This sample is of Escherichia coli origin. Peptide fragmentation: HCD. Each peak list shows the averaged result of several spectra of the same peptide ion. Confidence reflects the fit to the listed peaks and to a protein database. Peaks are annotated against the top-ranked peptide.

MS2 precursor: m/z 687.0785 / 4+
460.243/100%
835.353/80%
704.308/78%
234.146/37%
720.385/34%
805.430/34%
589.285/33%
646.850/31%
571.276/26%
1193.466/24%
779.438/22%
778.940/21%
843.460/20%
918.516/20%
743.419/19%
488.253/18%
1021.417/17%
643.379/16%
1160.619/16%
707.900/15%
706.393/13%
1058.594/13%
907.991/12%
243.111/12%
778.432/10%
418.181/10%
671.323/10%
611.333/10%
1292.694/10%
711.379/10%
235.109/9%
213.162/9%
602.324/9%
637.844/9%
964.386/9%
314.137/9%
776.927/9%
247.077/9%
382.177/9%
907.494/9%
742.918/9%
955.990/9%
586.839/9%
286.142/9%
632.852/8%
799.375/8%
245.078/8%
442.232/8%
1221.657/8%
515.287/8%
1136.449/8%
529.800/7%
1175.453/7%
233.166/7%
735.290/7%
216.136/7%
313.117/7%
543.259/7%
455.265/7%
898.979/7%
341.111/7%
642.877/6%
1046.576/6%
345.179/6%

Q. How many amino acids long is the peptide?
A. A total of 25 residues.

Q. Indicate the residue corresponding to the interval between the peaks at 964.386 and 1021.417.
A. The interval measures 57.031 and matches glycine (G), residue mass 57.021.

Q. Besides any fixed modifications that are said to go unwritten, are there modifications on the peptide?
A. Modifications to report: none.

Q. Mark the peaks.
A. y2-H2O (216.136); y2 (234.146); int. YA (235.109); int. DE (245.078); int. MD (247.077); y5-H2O^2+ (286.142); int. PES (314.137); y3-H2O (345.179); int. YAF (382.177); y7^2+ (418.181); y4-H2O (442.232); y4 (460.243); b5 (515.287); b10^2+ (529.800); y5-H2O (571.276); y5 (589.285); b6 (602.324); b11^2+ (611.333); b12-H2O^2+ (637.844); b12^2+ (646.850); y6 (704.308); b13-H2O^2+ (711.379); b13^2+ (720.385); b14^2+ (776.927); b15^2+ (805.430); y7 (835.353); b18^2+ (955.990); y8 (964.386); y9 (1021.417); b10 (1058.594); y10 (1136.449); y11-H2O (1175.453); y11 (1193.466); b11 (1221.657); b12 (1292.694)

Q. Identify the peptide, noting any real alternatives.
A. GLKDTSKQTVYAFLGDGEMDEPESK
Confidence: confident, 99%

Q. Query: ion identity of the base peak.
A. m/z 460.243: y4, the last 4 residues (PESK), charge 1+.

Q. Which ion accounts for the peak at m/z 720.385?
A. The peak at m/z 720.385 is assigned to b13^2+, which represents the first 13 residues (GLKDTSKQTVYAF), charge 2+.

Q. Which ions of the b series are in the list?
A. b5, b6, b10, b11, b12, b13, b14, b15 and b18.

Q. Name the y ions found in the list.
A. y2, y4, y5, y6, y7, y8, y9, y10 and y11.